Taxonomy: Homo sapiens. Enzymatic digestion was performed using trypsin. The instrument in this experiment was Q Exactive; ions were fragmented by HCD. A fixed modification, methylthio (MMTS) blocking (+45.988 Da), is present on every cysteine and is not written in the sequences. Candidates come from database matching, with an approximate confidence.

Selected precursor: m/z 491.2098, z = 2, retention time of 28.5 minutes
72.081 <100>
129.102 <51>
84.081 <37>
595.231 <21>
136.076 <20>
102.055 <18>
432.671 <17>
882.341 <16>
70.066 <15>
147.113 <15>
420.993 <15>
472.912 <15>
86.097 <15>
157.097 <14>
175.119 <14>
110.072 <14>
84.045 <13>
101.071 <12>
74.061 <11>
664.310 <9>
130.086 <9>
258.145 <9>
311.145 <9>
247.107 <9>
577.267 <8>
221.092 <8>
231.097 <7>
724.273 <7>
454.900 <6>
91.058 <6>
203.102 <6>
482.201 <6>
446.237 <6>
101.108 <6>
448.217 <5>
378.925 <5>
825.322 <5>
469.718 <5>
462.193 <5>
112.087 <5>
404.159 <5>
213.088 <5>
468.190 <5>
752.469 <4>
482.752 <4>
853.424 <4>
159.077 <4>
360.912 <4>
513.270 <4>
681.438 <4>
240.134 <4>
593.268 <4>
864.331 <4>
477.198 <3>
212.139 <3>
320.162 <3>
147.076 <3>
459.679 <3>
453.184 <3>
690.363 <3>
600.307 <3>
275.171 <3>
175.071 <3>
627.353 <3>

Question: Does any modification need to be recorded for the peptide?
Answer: None to report.

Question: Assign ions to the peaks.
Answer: y1 +K (147.113); y2 +Q (275.171); y4 +GN (446.237); y5 +C (595.231); y6 +E (724.273); y7 +T (825.322); y8 +G (882.341); b2 +VG (157.097); b3 +T (258.145); y1-17 (130.086); y7-18^2 (404.159); y8-18 (864.331); y8-18^2 (432.671); b3-18 (240.134); a2 (129.102); prec-18^2 (482.201); int(GT) (159.077); int(TE-28) (203.102); int(TE-18) (213.088); int(TE) (231.097); immonium V (72.081); immonium T (74.061); immonium E-18 (84.045); immonium K-17 (84.081); immonium Q (101.071); immonium K (101.108); immonium E (102.055)

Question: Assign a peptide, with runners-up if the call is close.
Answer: VGTECGNQK [99%]

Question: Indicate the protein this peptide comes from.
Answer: Filamin-A (FLNA, P21333), residues 570 to 578.

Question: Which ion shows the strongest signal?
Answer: m/z 72.081 corresponds to immonium V, i.e. the immonium ion of valine.

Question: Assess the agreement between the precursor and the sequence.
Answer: Compared with the calculated m/z (491.2101), the error amounts to -0.5 ppm.

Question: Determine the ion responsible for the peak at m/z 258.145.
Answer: The peak at m/z 258.145 is assigned to b3, which represents the first 3 residues (VGT), charge 1+.